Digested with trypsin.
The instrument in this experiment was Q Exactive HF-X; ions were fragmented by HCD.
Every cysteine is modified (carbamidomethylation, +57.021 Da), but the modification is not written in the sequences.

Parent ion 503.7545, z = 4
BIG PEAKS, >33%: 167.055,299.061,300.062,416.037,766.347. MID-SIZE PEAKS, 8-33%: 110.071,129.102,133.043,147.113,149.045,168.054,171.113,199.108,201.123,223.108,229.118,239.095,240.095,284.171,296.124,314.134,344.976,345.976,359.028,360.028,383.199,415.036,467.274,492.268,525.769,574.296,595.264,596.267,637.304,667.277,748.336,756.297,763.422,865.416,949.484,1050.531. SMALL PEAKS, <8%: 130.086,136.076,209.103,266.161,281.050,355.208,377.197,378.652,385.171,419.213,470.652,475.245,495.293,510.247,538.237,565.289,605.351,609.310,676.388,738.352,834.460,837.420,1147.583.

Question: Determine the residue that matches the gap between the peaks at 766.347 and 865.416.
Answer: The residue matching the gap of 99.069 is valine (V), residue mass 99.068.

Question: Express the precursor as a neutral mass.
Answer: With 1.00728 as the proton mass, (m/z − 1.00728) × 4 = 2010.989 Da.

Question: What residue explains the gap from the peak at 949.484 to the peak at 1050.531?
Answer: gap=101.047; residue=threonine (T); residue mass=101.048

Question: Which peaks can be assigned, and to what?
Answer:
- y1, 147.113
- y2, 284.171
- y3, 355.208
- y4, 492.268
- y5, 605.351
- y6, 676.388
- y7, 763.422
- y8, 834.460
- y9, 949.484
- y9++, 475.245
- y10, 1050.531
- y10++, 525.769
- y11, 1147.583
- y11++, 574.296
- y11+++, 383.199
- b2, 229.118
- b9, 766.347
- b10, 865.416
- y1-H2O, 129.102
- y1-NH3, 130.086
- y2-H2O, 266.161
- y11-H2O++, 565.289
- b9-H2O, 748.336
- a2, 201.123
- a9, 738.352
- a10, 837.420
- int PTD-H2O, 296.124
- int PTD, 314.134
- int PTDA, 385.171
- imm(H), 110.071

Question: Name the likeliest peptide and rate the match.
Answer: VESGHGAAGVPTDASAIHAHK
Probability correct: 99%
Lower-ranked matches: none close